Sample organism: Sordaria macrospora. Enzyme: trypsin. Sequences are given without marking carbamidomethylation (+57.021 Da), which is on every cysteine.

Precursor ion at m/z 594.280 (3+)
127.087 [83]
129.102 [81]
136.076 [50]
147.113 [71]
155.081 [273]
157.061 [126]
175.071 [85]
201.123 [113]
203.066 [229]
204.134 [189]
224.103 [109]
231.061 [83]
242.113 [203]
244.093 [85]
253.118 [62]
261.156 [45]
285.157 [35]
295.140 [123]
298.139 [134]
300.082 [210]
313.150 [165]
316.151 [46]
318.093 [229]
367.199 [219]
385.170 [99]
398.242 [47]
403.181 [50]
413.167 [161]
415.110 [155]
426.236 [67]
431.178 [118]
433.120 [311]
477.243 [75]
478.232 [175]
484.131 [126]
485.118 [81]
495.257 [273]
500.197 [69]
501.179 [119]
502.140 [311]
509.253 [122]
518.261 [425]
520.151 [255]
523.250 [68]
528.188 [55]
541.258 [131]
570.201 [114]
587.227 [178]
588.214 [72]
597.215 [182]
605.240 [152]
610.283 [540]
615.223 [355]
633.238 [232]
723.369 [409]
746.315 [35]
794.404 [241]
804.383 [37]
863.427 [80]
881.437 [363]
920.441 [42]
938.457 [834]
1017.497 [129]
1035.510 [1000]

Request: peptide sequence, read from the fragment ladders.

Neutral mass 1779.818 Da (precursor m/z 594.280, 3+).

y series, C-terminal end first, starting from the mass of water plus a proton (19.018):
y1 147.113: +128.095 = K
y2 204.134: +57.021 = G
y3 367.199: +163.065 = Y
y4 495.257: +128.058 = Q
y5 610.283: +115.026 = D
y6 723.369: +113.086 = L/I
y7 794.404: +71.035 = A
y8 881.437: +87.033 = S
y9 938.457: +57.020 = G
y10 1035.510: +97.053 = P
From the end of the y ladder to the whole peptide (MH+): 745.32 = residues not identified by this step

b series from the N-terminal end, starting value H+ (1.007):
b2 203.066: +202.059 = a gap that could be A + M, or D + S
b3 318.093: +115.027 = D
b4 433.120: +115.027 = D
b5 520.151: +87.031 = S
b6 633.238: +113.087 = L/I
b7 746.315: +113.077 = L/I

Result: [202.059]DDSLLPGSALDQYGK, incomplete where a mass is shown. Leu and Ile weigh the same, so both are written L.

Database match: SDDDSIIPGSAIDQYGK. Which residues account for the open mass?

202.059 Da is SD, whose residues add up to 202.059.
The whole peptide comes to 1779.816 Da, against 1779.818 measured.

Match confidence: 99%
Labelled peaks: PG-CO internal 127.09; y1-H2O 129.10; immonium Y 136.08; y1 147.11; PG internal 155.08; a2 175.07; SI internal 201.12; b2 203.07; y2 204.13; PGS-H2O internal 224.10; DD internal 231.06; PGS internal 242.11; DQ internal 244.09; DSI-H2O internal 298.14; b3-H2O 300.08; PGSA internal 313.15; DSI internal 316.15; b3 318.09; y3 367.20; b4-H2O 415.11; PGSAI internal 426.24; DDSI internal 431.18; b4 433.12; y4-H2O 477.24; y4-NH3 478.23; y4 495.26; b5-H2O 502.14; y10-H2O^2 509.25; y10^2 518.26; b5 520.15; PGSAID internal 541.26; a6 605.24; y5 610.28; b6-H2O 615.22; b6 633.24; y6 723.37; b7 746.32; y7 794.40; y8-H2O 863.43; y8 881.44; y9-H2O 920.44; y9 938.46; y10-H2O 1017.50; y10 1035.51